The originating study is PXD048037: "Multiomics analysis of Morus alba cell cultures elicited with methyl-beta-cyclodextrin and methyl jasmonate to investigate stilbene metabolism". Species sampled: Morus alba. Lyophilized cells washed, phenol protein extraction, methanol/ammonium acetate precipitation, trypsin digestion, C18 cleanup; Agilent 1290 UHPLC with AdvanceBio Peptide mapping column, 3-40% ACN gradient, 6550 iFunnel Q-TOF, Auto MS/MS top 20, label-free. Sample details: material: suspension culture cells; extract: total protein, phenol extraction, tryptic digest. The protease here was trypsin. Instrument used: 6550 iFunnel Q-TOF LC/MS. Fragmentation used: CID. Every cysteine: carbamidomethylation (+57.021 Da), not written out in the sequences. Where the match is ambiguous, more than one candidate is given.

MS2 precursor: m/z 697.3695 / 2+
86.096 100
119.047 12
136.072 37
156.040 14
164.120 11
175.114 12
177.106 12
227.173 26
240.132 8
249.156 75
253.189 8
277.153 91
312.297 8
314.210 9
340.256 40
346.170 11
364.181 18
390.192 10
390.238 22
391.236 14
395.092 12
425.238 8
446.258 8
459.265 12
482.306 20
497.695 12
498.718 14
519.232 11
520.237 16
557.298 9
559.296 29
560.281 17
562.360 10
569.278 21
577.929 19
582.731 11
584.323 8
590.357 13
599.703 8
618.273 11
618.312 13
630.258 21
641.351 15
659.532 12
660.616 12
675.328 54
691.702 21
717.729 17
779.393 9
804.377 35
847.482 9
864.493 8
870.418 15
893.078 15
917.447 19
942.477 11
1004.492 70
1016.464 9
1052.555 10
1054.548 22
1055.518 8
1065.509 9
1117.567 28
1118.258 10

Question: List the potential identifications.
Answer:
1) LYISLEGVDQEK 99%

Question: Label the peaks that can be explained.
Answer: 519.23 (y4), 618.31 (y5), 675.33 (y6), 804.38 (y7), 917.45 (y8), 1004.49 (y9), 1117.57 (y10), 559.30 (y10++), 277.15 (b2), 390.24 (b3), 590.36 (b5), 459.27 (b4-H2O), 249.16 (a2), 562.36 (a5), 86.10 (imm L/I)
Probable co-eluting peptide: LIIIANNCPPLR, charge 2, m/z 697.41; its peaks: 227.17 (b2), 340.26 (b3), 482.31 (y4), 870.42 (y7), 1054.55 (y9)